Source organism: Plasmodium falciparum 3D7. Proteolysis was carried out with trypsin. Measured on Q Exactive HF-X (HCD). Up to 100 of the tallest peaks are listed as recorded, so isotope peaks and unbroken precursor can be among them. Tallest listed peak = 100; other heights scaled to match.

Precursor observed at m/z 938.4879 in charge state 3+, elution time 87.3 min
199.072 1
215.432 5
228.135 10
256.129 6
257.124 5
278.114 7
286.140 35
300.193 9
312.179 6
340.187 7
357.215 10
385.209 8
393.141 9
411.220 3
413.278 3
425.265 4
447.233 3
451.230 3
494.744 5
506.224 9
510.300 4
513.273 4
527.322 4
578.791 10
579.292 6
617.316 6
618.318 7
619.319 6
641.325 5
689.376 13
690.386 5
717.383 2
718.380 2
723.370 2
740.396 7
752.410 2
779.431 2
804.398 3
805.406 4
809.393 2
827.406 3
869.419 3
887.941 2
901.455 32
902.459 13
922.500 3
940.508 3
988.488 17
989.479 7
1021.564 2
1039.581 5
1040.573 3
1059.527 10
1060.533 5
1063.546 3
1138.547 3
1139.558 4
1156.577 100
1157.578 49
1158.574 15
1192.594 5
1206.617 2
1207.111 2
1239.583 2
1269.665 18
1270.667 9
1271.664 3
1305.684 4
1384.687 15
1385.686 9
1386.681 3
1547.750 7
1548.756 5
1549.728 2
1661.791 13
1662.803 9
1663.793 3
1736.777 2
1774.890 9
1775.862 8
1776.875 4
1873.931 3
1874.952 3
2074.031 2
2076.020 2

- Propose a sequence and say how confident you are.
  * GIDVQQVSLVINYDLPASPDTYIHR (very high, 99%)

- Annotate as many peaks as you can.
  228.135 (int(VQ)), 256.129 (int(PAS)), 257.124 (int(QQ)), 278.114 (int(NY)), 286.140 (b3), 300.193 (int(VSL)), 312.179 (y2), 357.215 (a4), 385.209 (b4), 393.141 (int(NYD)), 413.278 (int(SLVI)), 425.265 (y3), 451.230 (y7++), 494.744 (y8++), 506.224 (int(INYD)), 513.273 (b5), 578.791 (y10++), 579.292 (y10++ isotope), 641.325 (b6), 689.376 (y5), 723.370 (b7-NH3), 740.396 (b7), 804.398 (y6), 887.941 (y15++), 901.455 (y7), 902.459 (y7 isotope), 922.500 (b9-H2O), 940.508 (b9), 988.488 (y8), 1021.564 (b10-H2O), 1039.581 (b10), 1059.527 (y9), 1060.533 (y9 isotope), 1139.558 (y10-NH3), 1156.577 (y10), 1157.578 (y10 isotope), 1158.574 (y10 2nd isotope), 1206.617 (y21-NH3++), 1207.111 (y21-NH3++ isotope), 1269.665 (y11), 1270.667 (y11 isotope), 1271.664 (y11 2nd isotope), 1384.687 (y12), 1385.686 (y12 isotope), 1386.681 (y12 2nd isotope), 1547.750 (y13), 1548.756 (y13 isotope), 1661.791 (y14), 1662.803 (y14 isotope), 1663.793 (y14 2nd isotope), 1774.890 (y15), 1873.931 (y16)